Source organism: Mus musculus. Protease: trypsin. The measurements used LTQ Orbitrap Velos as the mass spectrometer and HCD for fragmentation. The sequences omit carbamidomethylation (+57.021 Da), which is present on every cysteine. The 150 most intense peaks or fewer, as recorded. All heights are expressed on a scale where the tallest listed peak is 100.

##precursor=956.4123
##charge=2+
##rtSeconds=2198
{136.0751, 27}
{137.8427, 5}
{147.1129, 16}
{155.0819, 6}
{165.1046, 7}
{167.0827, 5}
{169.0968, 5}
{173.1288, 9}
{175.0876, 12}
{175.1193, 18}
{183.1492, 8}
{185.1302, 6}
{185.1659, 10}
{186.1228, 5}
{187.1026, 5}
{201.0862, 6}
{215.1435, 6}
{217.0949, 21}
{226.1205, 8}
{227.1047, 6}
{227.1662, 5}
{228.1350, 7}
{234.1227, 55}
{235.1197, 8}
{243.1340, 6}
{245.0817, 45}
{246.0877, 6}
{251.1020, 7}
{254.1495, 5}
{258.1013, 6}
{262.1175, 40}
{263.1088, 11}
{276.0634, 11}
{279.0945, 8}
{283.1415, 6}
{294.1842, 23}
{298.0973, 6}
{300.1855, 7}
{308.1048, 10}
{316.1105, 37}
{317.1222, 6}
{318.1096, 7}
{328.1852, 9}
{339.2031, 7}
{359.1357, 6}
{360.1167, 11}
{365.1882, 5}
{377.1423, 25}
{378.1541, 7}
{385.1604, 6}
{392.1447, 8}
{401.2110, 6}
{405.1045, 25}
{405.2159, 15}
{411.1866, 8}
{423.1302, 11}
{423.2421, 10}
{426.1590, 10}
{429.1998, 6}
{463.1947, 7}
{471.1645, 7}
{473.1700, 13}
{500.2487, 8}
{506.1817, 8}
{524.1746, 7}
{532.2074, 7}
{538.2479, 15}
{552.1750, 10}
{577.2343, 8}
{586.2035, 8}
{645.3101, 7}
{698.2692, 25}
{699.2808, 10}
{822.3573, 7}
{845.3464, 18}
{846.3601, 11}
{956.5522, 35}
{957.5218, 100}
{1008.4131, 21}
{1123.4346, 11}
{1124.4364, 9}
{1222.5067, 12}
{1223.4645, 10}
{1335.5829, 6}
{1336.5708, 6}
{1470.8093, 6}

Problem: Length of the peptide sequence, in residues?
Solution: Peptide length = 15 residues.

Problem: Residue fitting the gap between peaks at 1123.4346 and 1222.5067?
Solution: The observed gap, 99.0721, agrees with the residue mass of valine (V), 99.0684.

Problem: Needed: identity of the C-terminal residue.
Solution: K, lysine.

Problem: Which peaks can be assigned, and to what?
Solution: 147.1129 y(1) +K, 294.1842 y(2) +F, 538.2479 y(4) +DE, 698.2692 y(5) +C, 845.3464 y(6) +F, 1008.4131 y(7) +Y, 1123.4346 y(8) +D, 1222.5067 y(9) +V, 1335.5829 y(10) +L, 262.1175 b(2) +NF, 377.1423 b(3) +D, 506.1817 b(4) +E, 577.2343 b(5) +A, 405.2159 y(3)-H2O, 359.1357 b(3)-H2O, 360.1167 b(3)-NH3, 234.1227 a(2), 316.1105 internal DEA, 328.1852 internal LVD, 392.1447 internal FDE, 405.1045 internal CDE, 423.1302 internal FCD, 471.1645 internal YFC, 552.1750 internal FCDE, 136.0751 imm Y, 1124.4364 y(8) 13C

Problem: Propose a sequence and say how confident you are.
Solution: NFDEALVDYFCDEFK (near certain, 99%)

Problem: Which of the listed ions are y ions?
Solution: y1, y2, y4, y5, y6, y7, y8, y9 and y10.

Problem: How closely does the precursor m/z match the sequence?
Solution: Calculated m/z: 956.4089; error: +3.5 ppm.

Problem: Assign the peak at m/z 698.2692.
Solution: That's y(5) at m/z 698.2692, in other words the last 5 residues (CDEFK), charge 1+.